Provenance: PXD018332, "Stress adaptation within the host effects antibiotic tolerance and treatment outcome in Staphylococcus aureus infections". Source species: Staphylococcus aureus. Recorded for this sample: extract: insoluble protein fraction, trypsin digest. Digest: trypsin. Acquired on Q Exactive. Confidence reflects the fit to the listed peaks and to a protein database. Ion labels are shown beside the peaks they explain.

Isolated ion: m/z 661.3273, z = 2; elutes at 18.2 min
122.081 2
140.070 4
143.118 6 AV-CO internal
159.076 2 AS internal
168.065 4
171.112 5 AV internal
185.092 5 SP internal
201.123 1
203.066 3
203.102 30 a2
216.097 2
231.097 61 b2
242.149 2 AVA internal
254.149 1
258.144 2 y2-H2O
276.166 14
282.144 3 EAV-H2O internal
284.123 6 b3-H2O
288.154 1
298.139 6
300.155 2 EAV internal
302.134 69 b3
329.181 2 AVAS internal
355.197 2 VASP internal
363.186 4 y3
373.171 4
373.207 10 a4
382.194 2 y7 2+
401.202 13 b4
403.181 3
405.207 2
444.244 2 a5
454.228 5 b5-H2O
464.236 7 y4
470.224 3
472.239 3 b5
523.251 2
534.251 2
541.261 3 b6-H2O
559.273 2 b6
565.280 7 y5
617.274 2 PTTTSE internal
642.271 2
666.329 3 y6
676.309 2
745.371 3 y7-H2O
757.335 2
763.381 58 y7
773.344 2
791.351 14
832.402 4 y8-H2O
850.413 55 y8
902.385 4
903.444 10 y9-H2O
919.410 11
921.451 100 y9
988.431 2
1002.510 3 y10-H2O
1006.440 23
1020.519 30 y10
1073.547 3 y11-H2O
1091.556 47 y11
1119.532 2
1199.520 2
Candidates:
#1 TEAVASPTTTSEK | 99%
Formula: C54H92N14O24; Calculated mass: 1320.6409 Da; Precursor error: -0.6 ppm; Bonds covered: 9 of 12; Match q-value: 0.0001; Organism: Staphylococcus aureus; Neutral mass: 1320.640 Da